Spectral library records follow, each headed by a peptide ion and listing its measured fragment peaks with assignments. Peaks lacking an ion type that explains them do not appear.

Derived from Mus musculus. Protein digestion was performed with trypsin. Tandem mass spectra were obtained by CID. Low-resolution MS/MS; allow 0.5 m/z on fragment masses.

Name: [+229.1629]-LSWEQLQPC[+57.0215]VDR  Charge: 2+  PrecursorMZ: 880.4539
343.3,13.0 "b_1"
430.3,12.1 "b_2"
588.3,5.6 "a_3"
616.3,11.8 "b_3"
629.3,10.0 "y_5-17"
646.2,62.9 "y_5"
647.3,8.0 "y_5 iso1"
745.4,41.7 "b_4"
871.6,82.1 "parent-18(2+)"
887.5,11.2 "y_7"
986.6,33.0 "b_6"
1015.5,31.3 "y_8"
1114.7,100.0 "b_7"
1144.6,20.4 "y_9"
1330.7,14.0 "y_10"
1417.9,52.3 "y_11"
1585.8,39.2 "b_11"
1586.8,6.9 "b_11 iso1"
Estimated confidence: confident

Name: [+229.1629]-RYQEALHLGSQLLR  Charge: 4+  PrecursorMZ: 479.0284
288.1,2.6 "y_2"
376.5,33.7 "b_7(3+)"
384.8,10.5 "y_7-18(2+)"
393.7,12.9 "y_7(2+)"
401.2,4.3 "y_3"
414.3,14.3 "b_8(3+)"
433.3,18.0 "b_9(3+)"
474.6,40.4 "parent-18(4+)"
495.9,25.1 "b_6(2+)"
529.2,4.3 "y_4"
542.6,8.3 "b_12(3+)"
564.4,100.0 "b_7(2+)"
616.2,8.8 "y_5"
617.2,3.0 "y_5 iso1"
655.2,2.0 "y_6-18"
673.2,28.0 "y_6"
674.2,6.6 "y_6 iso1"
786.4,6.0 "y_7"
Estimated confidence: confident

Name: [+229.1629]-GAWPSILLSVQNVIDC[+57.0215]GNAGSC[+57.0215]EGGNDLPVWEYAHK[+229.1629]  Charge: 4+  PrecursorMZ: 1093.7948
477.8,12.7 "b_7(2+)"
544.2,28.1 "b_3"
584.3,9.9 "y_3"
629.8,44.8 "y_8(2+)"
798.0,100.0 "b_13(2+)"
841.2,17.6 "b_6"
854.5,11.4 "b_14(2+)"
858.0,40.5 "y_13(2+)"
954.4,11.7 "b_7"
1046.1,28.5 "y_16(2+)"
1067.3,45.3 "b_8"
1113.3,38.5 "b_19(2+)"
1167.0,16.7 "y_19(2+)"
1196.0,57.7 "y_20(2+)"
1275.5,9.8 "y_21(2+)"
1333.3,45.3 "y_22(2+)"
1381.4,33.7 "b_11"
1382.6,30.0 "b_11 iso1"
1439.2,11.4 "y_24(2+)"
Estimated confidence: confident

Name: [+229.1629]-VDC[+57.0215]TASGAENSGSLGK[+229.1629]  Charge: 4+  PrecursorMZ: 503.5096
273.8,12.7 "y_3(2+)"
376.2,16.8 "y_1"
377.2,5.4 "y_1 iso1"
433.2,100.0 "y_2"
434.2,11.1 "y_2 iso1"
496.2,13.6 "b_8(2+)"
546.1,35.2 "y_3 or y_9(2+)"
574.8,17.4 "y_10(2+)"
618.3,65.2 "y_11(2+)"
724.4,29.9 "b_13-18(2+)"
733.3,36.0 "b_13(2+)"
Estimated confidence: confident

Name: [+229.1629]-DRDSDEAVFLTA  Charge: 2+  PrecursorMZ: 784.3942
345.2,2.4 "b_1"
473.3,2.0 "a_2"
559.6,20.3 "b_8(2+)"
616.3,6.9 "b_3"
633.2,52.3 "b_9(2+)"
689.7,100.0 "b_10(2+)"
740.3,65.8 "b_11(2+)"
1117.4,5.4 "b_8"
Estimated confidence: confident

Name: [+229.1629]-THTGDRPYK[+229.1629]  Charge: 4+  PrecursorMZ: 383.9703
285.2,2.6 "b_3(2+)"
356.1,3.2 "y_7(3+)"
379.6,100.0 "parent-18(4+)"
482.8,7.0 "y_6(2+)"
533.3,3.7 "y_7(2+)"
Estimated confidence: fairly confident